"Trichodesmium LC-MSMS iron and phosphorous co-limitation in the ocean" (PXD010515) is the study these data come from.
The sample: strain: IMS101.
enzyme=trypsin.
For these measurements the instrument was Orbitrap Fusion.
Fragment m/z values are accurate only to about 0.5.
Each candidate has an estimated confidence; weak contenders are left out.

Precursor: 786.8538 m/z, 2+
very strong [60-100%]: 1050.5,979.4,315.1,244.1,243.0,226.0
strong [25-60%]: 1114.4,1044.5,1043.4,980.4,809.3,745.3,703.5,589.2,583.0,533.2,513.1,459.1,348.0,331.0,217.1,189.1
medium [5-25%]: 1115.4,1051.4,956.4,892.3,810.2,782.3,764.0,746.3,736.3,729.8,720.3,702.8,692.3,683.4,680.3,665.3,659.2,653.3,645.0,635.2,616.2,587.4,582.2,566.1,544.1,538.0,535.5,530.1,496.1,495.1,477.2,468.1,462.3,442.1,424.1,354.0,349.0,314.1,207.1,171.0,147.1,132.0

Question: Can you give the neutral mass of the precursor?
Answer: Computed: 1571.693 Da. Method: (m/z − 1.00728) × 2.

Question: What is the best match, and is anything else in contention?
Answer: SENQASFEM(ox)AFAPK
Match confidence: 99%

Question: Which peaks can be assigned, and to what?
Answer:
- y1, 147.1
- a2, 189.1
- b2, 217.1
- y2-H2O, 226.0
- y2, 244.1
- y3, 315.1
- b3, 331.0
- b4-NH3, 442.1
- b4, 459.1
- y4, 462.3
- b5-NH3, 513.1
- b5, 530.1
- y5, 533.2
- a6, 589.2
- y6, 680.3
- a7, 736.3
- y7, 809.3
- y7 iso1, 810.2
- y8, 956.4
- y9, 1043.4
- y9 iso1, 1044.5
- y10, 1114.4
- y10 iso1, 1115.4

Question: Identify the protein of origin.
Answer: Arsenite-activated ATPase ArsA (Tery_2327, Q112M5), residues 434 to 447.

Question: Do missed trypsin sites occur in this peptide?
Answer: Missed cleavages: none.

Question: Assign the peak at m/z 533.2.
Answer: The signal at m/z 533.2 corresponds to y5, namely the last 5 residues (AFAPK), charge 1+.